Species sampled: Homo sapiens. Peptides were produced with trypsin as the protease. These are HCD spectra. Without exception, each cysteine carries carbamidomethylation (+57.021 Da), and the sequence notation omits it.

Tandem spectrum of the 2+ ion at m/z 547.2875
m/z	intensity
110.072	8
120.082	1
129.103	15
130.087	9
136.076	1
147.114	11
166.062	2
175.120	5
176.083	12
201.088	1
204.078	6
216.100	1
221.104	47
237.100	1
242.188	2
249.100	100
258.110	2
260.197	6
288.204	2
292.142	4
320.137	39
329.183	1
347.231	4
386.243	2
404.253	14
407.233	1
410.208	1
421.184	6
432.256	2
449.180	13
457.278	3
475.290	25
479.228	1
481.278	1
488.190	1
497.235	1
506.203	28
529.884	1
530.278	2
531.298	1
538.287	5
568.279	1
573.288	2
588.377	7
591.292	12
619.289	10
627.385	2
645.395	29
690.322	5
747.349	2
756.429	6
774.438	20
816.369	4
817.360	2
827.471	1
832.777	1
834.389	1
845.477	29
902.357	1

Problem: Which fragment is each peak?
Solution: 147.114 -> y1 +K; 260.197 -> y2 +L; 347.231 -> y3 +S; 404.253 -> y4 +G; 475.290 -> y5 +A; 588.377 -> y6 +I; 645.395 -> y7 +G; 774.438 -> y8 +E; 845.477 -> y9 +A; 249.100 -> b2 +(pyro)-QH; 320.137 -> b3 +A; 449.180 -> b4 +E; 506.203 -> b5 +G; 619.289 -> b6 +I; 690.322 -> b7 +A; 747.349 -> b8 +G; 129.103 -> y1-H2O; 130.087 -> y1-NH3; 242.188 -> y2-H2O; 386.243 -> y4-H2O; 457.278 -> y5-H2O; 627.385 -> y7-H2O; 756.429 -> y8-H2O; 827.471 -> y9-H2O; 488.190 -> b5-H2O; 816.369 -> b9-H2O; 817.360 -> b9-NH3; 221.104 -> a2; 292.142 -> a3; 421.184 -> a4; 591.292 -> a6; 538.287 -> prec-H2O++; 201.088 -> int(AE); 216.100 -> int(AGS); 258.110 -> int(AEG); 329.183 -> int(IAGS); 110.072 -> Imm-H

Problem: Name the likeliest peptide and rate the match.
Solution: (pyro)-QHAEGIAGSLK (prob. 0.99)